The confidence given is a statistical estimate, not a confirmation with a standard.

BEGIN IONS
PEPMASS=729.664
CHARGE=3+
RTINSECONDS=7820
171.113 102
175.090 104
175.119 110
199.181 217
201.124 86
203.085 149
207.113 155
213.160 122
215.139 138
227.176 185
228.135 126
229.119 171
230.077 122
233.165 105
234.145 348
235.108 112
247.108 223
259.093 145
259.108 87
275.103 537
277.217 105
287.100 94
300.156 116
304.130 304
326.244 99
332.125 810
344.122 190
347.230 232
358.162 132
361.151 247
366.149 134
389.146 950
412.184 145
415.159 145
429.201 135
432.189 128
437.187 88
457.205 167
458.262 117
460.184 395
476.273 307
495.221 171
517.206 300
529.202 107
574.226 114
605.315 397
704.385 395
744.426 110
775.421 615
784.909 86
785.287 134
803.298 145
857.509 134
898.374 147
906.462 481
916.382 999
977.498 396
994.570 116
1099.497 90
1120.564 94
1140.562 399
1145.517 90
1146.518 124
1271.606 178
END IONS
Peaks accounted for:
m/z 234.15: y2+
m/z 347.23: y3+
m/z 476.27: y4+
m/z 605.32: y5+
m/z 704.39: y6+
m/z 775.42: y7+
m/z 906.46: y8+
m/z 977.50: y9+
m/z 1140.56: y10+
m/z 1271.61: y11+
m/z 275.10: b2+
m/z 332.13: b3+
m/z 389.15: b4+
m/z 460.18: b5+
m/z 517.21: b6+
m/z 574.23: b7+
m/z 803.30: b9+
m/z 916.38: b10+
m/z 458.26: y4-H2O+
m/z 785.29: b9-H2O+
m/z 898.37: b10-H2O+
m/z 247.11: a2+
m/z 304.13: a3+
m/z 361.15: a4+
m/z 432.19: a5+
m/z 171.11: int. AV
m/z 175.09: int. AM-CO
m/z 201.12: int. LS
m/z 203.09: int. AM
m/z 207.11: int. YA-CO
m/z 228.14: int. NL
m/z 229.12: int. VE
m/z 230.08: int. DN
m/z 235.11: int. YA
m/z 259.09: int. EE
m/z 287.10: int. GDN
m/z 300.16: int. AVE
m/z 344.12: int. GGDN
m/z 358.16: int. VEE
m/z 366.15: int. MYA
m/z 429.20: int. AVEE
m/z 437.19: int. YAMA
Suggested sequence: [Gln->pyro-Glu]-QYGGAGGDNLMYAMAVEELSK (99%)
Chemical formula: C94H143N23O33S2 | Monoisotopic mass: 2185.9660 Da | Taxon: Fusobacterium nucleatum

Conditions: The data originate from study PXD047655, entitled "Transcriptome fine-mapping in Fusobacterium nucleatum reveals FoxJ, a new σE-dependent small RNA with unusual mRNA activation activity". Sampled organism(s): Fusobacterium nucleatum subsp. nucleatum ATCC 23726. The sample: strain: ATCC 23726; material: cells; genome: NZ_CP028109.1. Proteolytic enzyme: trypsin. Which instrument and fragmentation? Orbitrap Fusion and HCD.